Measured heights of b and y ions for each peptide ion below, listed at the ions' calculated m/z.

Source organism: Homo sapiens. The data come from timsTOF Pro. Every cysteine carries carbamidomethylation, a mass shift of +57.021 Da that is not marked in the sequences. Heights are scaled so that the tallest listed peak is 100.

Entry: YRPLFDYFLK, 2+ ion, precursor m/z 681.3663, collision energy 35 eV
MZ 260.197 INT 18 (y2)
MZ 320.172 INT 24 (b2)
MZ 407.265 INT 13 (y3)
MZ 530.309 INT 20 (b4)
MZ 570.329 INT 13 (y4)
MZ 677.377 INT 16 (b5)
MZ 685.356 INT 9 (y5)
MZ 792.404 INT 100 (b6)
MZ 832.424 INT 11 (y6)
MZ 945.508 INT 4 (y7)
MZ 955.467 INT 58 (b7)
MZ 1042.561 INT 14 (y8)
MZ 1102.536 INT 42 (b8)
MZ 1215.620 INT 10 (b9)

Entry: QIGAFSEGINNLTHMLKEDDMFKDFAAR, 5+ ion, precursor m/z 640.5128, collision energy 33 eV
MZ 242.150 INT 14 (b2)
MZ 317.193 INT 13 (y3)
MZ 370.208 INT 16 (b4)
MZ 427.730 INT 17 (y7^2+)
MZ 464.262 INT 71 (y4)
MZ 493.250 INT 39 (y8^2+)
MZ 517.277 INT 25 (b5)
MZ 550.763 INT 19 (y9^2+)
MZ 579.289 INT 100 (y5)
MZ 604.309 INT 26 (b6)
MZ 608.277 INT 26 (y10^2+)
MZ 672.798 INT 19 (y11^2+)
MZ 707.383 INT 28 (y6)
MZ 733.352 INT 3 (b7)
MZ 790.373 INT 15 (b8)
MZ 793.388 INT 25 (y13^2+)
MZ 854.452 INT 15 (y7)
MZ 858.908 INT 22 (y14^2+)
MZ 927.437 INT 14 (y15^2+)
MZ 927.980 INT 14 (b17^2+)
MZ 977.961 INT 13 (y16^2+)
MZ 985.492 INT 25 (y8)
MZ 1034.503 INT 18 (y17^2+)
MZ 1100.519 INT 8 (y9)
MZ 1107.528 INT 9 (b20^2+)
MZ 1131.543 INT 12 (b11)
MZ 1148.546 INT 12 (y19^2+)
MZ 1215.546 INT 3 (y10)
MZ 1233.599 INT 8 (y21^2+)
MZ 1298.120 INT 3 (y22^2+)
MZ 1344.589 INT 3 (y11)
MZ 1472.684 INT 13 (y12)

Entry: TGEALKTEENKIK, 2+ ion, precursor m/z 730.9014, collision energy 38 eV
MZ 260.197 INT 46 (y2)
MZ 288.119 INT 34 (b3)
MZ 359.156 INT 51 (b4)
MZ 388.292 INT 22 (y3)
MZ 472.240 INT 100 (b5)
MZ 502.335 INT 26 (y4)
MZ 600.335 INT 16 (b6)
MZ 631.377 INT 17 (y5)
MZ 701.383 INT 30 (b7)
MZ 760.420 INT 36 (y6)
MZ 830.425 INT 51 (b8)
MZ 861.468 INT 42 (y7)
MZ 959.468 INT 16 (b9)
MZ 989.563 INT 28 (y8)
MZ 1073.511 INT 41 (b10)
MZ 1102.647 INT 32 (y9)
MZ 1173.684 INT 16 (y10)
MZ 1201.606 INT 14 (b11)
MZ 1314.690 INT 32 (b12)

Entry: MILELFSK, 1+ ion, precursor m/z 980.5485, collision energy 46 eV
MZ 234.145 INT 47 (y2)
MZ 245.132 INT 53 (b2)
MZ 358.216 INT 33 (b3)
MZ 381.213 INT 100 (y3)
MZ 487.258 INT 34 (b4)
MZ 494.297 INT 48 (y4)
MZ 600.343 INT 34 (b5)
MZ 623.340 INT 41 (y5)
MZ 736.424 INT 24 (y6)
MZ 747.411 INT 37 (b6)
MZ 834.443 INT 32 (b7)

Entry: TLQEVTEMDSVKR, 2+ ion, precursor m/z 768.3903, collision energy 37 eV
MZ 215.139 INT 35 (b2)
MZ 303.214 INT 26 (y2)
MZ 343.198 INT 39 (b3)
MZ 402.282 INT 27 (y3)
MZ 472.240 INT 86 (b4)
MZ 489.314 INT 49 (y4)
MZ 571.309 INT 42 (b5)
MZ 604.341 INT 32 (y5)
MZ 672.356 INT 3 (b6)
MZ 735.382 INT 49 (y6)
MZ 801.399 INT 25 (b7)
MZ 864.424 INT 47 (y7)
MZ 932.439 INT 12 (b8)
MZ 965.472 INT 100 (y8)
MZ 1047.466 INT 2 (b9)
MZ 1064.541 INT 31 (y9)
MZ 1193.583 INT 31 (y10)
MZ 1321.642 INT 8 (y11)

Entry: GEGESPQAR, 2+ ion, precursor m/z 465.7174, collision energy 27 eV
MZ 244.093 INT 41 (b3)
MZ 246.156 INT 30 (y2)
MZ 373.135 INT 6 (b4)
MZ 374.215 INT 60 (y3)
MZ 460.167 INT 6 (b5)
MZ 471.267 INT 78 (y4)
MZ 558.299 INT 94 (y5)
MZ 687.342 INT 21 (y6)
MZ 744.363 INT 100 (y7)

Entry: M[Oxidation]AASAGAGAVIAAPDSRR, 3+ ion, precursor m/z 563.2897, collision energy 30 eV
MZ 290.117 INT 85 (b3)
MZ 386.707 INT 86 (y7^2+)
MZ 443.249 INT 74 (y8^2+)
MZ 492.783 INT 79 (y9^2+)
MZ 576.245 INT 49 (b7)
MZ 630.332 INT 100 (y5)
MZ 656.360 INT 60 (y14^2+)
MZ 772.406 INT 81 (y7)
MZ 885.490 INT 48 (y8)
MZ 916.456 INT 55 (b11)

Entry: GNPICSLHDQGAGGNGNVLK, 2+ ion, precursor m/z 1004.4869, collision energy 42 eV
MZ 382.208 INT 92 (b4)
MZ 530.330 INT 72 (y5)
MZ 542.239 INT 100 (b5)
MZ 629.271 INT 40 (b6)
MZ 742.355 INT 21 (b7)
MZ 758.416 INT 83 (y8)
MZ 829.453 INT 58 (y9)
MZ 879.414 INT 92 (b8)
MZ 886.474 INT 49 (y10)
MZ 994.441 INT 77 (b9)
MZ 1122.500 INT 53 (b10)
MZ 1129.560 INT 94 (y12)
MZ 1179.521 INT 100 (b11)
MZ 1250.558 INT 19 (b12)
MZ 1266.619 INT 96 (y13)
MZ 1307.580 INT 21 (b13)

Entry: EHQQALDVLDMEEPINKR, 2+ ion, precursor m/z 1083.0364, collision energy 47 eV
MZ 267.109 INT 51 (b2)
MZ 303.214 INT 52 (y2)
MZ 395.167 INT 82 (b3)
MZ 523.226 INT 40 (b4)
MZ 530.341 INT 62 (y4)
MZ 594.263 INT 65 (b5)
MZ 627.394 INT 71 (y5)
MZ 707.347 INT 100 (b6)
MZ 756.436 INT 95 (y6)
MZ 822.374 INT 71 (b7)
MZ 885.479 INT 38 (y7)
MZ 921.442 INT 15 (b8)
MZ 1016.519 INT 15 (y8)
MZ 1034.526 INT 32 (b9)
MZ 1149.553 INT 37 (b10)
MZ 1244.630 INT 78 (y10)
MZ 1409.637 INT 35 (b12)
MZ 1458.726 INT 65 (y12)
MZ 1571.810 INT 48 (y13)

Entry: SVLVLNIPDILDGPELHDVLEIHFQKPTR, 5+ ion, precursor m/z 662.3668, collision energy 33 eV
MZ 300.192 INT 94 (b3)
MZ 373.219 INT 54 (y3)
MZ 399.260 INT 49 (b4)
MZ 457.254 INT 85 (y7^2+)
MZ 501.314 INT 53 (y4)
MZ 512.344 INT 29 (b5)
MZ 513.796 INT 59 (y8^2+)
MZ 578.317 INT 78 (y9^2+)
MZ 626.387 INT 47 (b6)
MZ 629.373 INT 33 (y5)
MZ 634.859 INT 86 (y10^2+)
MZ 684.393 INT 35 (y11^2+)
MZ 739.471 INT 14 (b7)
MZ 741.907 INT 37 (y12^2+)
MZ 776.441 INT 39 (y6)
MZ 810.436 INT 100 (y13^2+)
MZ 866.978 INT 53 (y14^2+)
MZ 913.500 INT 46 (y7)
MZ 913.507 INT 65 (b17^2+)
MZ 951.551 INT 59 (b9)
MZ 980.026 INT 89 (y16^2+)
MZ 1008.537 INT 86 (y17^2+)
MZ 1026.584 INT 30 (y8)
MZ 1066.050 INT 41 (y18^2+)
MZ 1122.592 INT 29 (y19^2+)
MZ 1155.627 INT 76 (y9)
MZ 1179.134 INT 13 (y20^2+)
MZ 1482.806 INT 30 (y12)

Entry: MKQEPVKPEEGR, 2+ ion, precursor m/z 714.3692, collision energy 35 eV
MZ 232.140 INT 12 (y2)
MZ 260.143 INT 11 (b2)
MZ 361.183 INT 20 (y3)
MZ 388.201 INT 2 (b3)
MZ 517.244 INT 37 (b4)
MZ 587.278 INT 58 (y5)
MZ 614.297 INT 7 (b5)
MZ 713.365 INT 13 (b6)
MZ 715.373 INT 100 (y6)
MZ 814.442 INT 2 (y7)
MZ 841.460 INT 6 (b7)
MZ 911.495 INT 69 (y8)
MZ 1040.537 INT 9 (y9)
MZ 1067.555 INT 5 (b9)
MZ 1168.596 INT 2 (y10)
MZ 1196.598 INT 2 (b10)

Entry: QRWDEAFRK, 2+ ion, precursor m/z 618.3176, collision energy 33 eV
MZ 450.282 INT 29 (y3)
MZ 521.319 INT 100 (y4)
MZ 586.273 INT 45 (b4)
MZ 650.362 INT 15 (y5)
MZ 715.316 INT 18 (b5)
MZ 765.389 INT 61 (y6)
MZ 786.353 INT 67 (b6)
MZ 933.421 INT 35 (b7)
MZ 1107.569 INT 40 (y8)

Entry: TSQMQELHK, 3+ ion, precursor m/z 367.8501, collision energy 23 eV
MZ 284.172 INT 83 (y2)
MZ 317.146 INT 15 (b3)
MZ 393.202 INT 45 (y6^2+)
MZ 397.256 INT 100 (y3)
MZ 457.232 INT 95 (y7^2+)
MZ 500.748 INT 50 (y8^2+)
MZ 526.298 INT 38 (y4)
MZ 654.357 INT 73 (y5)
MZ 785.397 INT 79 (y6)

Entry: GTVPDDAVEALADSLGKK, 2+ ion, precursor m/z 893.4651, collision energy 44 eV
MZ 258.145 INT 69 (b3)
MZ 332.229 INT 76 (y3)
MZ 355.198 INT 33 (b4)
MZ 445.313 INT 57 (y4)
MZ 470.225 INT 40 (b5)
MZ 532.345 INT 81 (y5)
MZ 585.251 INT 19 (b6)
MZ 647.372 INT 92 (y6)
MZ 656.289 INT 70 (b7)
MZ 718.409 INT 88 (y7)
MZ 755.357 INT 39 (b8)
MZ 831.493 INT 43 (y8)
MZ 884.400 INT 39 (b9)
MZ 902.531 INT 55 (y9)
MZ 955.437 INT 11 (b10)
MZ 1031.573 INT 100 (y10)
MZ 1068.521 INT 55 (b11)
MZ 1130.642 INT 42 (y11)
MZ 1201.679 INT 33 (y12)
MZ 1254.585 INT 9 (b13)
MZ 1316.706 INT 21 (y13)
MZ 1511.722 INT 9 (b16)
MZ 1528.785 INT 19 (y15)